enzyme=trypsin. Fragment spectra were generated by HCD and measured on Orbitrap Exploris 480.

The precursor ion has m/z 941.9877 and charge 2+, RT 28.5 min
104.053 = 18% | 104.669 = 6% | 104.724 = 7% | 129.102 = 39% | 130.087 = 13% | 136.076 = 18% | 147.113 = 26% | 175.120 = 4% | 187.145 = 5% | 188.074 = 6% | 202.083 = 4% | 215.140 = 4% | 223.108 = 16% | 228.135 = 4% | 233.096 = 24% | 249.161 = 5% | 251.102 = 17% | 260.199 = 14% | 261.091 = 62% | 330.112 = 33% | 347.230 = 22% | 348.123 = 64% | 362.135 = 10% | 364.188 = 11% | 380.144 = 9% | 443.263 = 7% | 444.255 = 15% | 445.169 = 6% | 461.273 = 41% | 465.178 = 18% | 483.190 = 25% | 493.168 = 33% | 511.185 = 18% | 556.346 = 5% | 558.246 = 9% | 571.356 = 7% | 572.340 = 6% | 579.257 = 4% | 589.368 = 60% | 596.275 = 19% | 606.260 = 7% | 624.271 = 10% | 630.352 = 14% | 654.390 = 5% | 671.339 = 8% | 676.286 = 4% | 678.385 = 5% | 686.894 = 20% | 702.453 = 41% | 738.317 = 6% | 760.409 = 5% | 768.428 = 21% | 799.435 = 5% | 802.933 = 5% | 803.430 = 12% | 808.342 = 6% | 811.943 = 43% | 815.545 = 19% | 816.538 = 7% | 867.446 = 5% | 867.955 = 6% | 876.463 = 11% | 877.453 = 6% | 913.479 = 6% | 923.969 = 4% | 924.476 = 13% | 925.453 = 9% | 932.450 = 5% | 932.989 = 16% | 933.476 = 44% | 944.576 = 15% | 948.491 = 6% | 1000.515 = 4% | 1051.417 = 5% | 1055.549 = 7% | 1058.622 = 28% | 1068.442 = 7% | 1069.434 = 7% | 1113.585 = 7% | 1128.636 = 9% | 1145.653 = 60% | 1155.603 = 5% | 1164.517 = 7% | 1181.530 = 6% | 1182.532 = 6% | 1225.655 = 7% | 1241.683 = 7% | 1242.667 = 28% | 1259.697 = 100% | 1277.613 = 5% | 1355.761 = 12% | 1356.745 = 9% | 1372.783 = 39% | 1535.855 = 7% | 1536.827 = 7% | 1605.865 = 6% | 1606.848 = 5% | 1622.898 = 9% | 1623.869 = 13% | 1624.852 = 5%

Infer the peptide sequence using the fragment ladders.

The neutral mass calculated from the precursor m/z 941.9877 and charge 2+ is 1881.961 Da.

y series | from C-terminus | start H2O + H+ (19.018):
y1 147.113: +128.095 = K
y2 260.199: +113.086 = L/I
y3 347.230: +87.031 = S
y4 461.273: +114.043 = N
y5 589.368: +128.095 = K
y6 702.453: +113.085 = L/I
y8 944.576: +242.123 = maybe E + L/I, or K + N; order not shown
y9 1058.622: +114.046 = N
y10 1145.653: +87.031 = S
y11 1259.697: +114.044 = N
y12 1372.783: +113.086 = L/I
y13 1535.855: +163.072 = Y
Subtract the last y ion from the whole peptide (MH+): 347.11 = a stretch of undetermined residues

For the b series, read from the N-terminus and start from a proton (1.007):
b2 261.091: +260.084 = maybe E + M; order not shown
b3 348.123: +87.032 = S
b4 511.185: +163.062 = Y
b5 624.271: +113.086 = L/I
b6 738.317: +114.046 = N
b 1068.442: +330.125 = a stretch of undetermined residues

Across the two ladders, b 1068.442 to the complement of y 944.576: 129.04 = E
Across the two ladders, b 1068.442 to the complement of y 702.453: 113.08 = L/I

Sequence with mass gaps: {260.084}SYLNSNELLKNSLK. Read L as L or I.

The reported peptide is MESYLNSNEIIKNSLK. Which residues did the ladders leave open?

ME weighs 260.083, for the gap of 260.084.
Its calculated mass is 1881.951 Da, and the precursor gives 1881.961.

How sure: 99%
Fragment assignments: 104.05 immonium M; 129.10 y1-18; 130.09 y1-17; 136.08 immonium Y; 147.11 y1; 202.08 int. NS; 223.11 int. SY-28; 228.14 int. LN; 233.10 a2; 251.10 int. SY; 260.20 y2; 261.09 b2; 330.11 b3-18; 347.23 y3; 348.12 b3; 362.14 int. ESY-18; 364.19 int. SYL; 380.14 int. ESY; 443.26 y4-18; 445.17 int. NSNE; 461.27 y4; 483.19 a4; 511.19 b4; 571.36 y5-18; 572.34 y5-17; 589.37 y5; 596.28 a5; 606.26 b5-18; 624.27 b5; 630.35 y11(2+); 678.39 y12-17(2+); 686.89 y12(2+); 702.45 y6; 738.32 b6; 768.43 y13(2+); 802.93 y14-18(2+); 803.43 y14-17(2+); 811.94 y14(2+); 867.96 y15-17(2+); 876.46 y15(2+); 933.48 p-17(2+); 944.58 y8; 1058.62 y9; 1068.44 b9; 1128.64 y10-17; 1145.65 y10; 1241.68 y11-18; 1242.67 y11-17; 1259.70 y11; 1355.76 y12-17; 1372.78 y12; 1535.86 y13; 1605.87 y14-17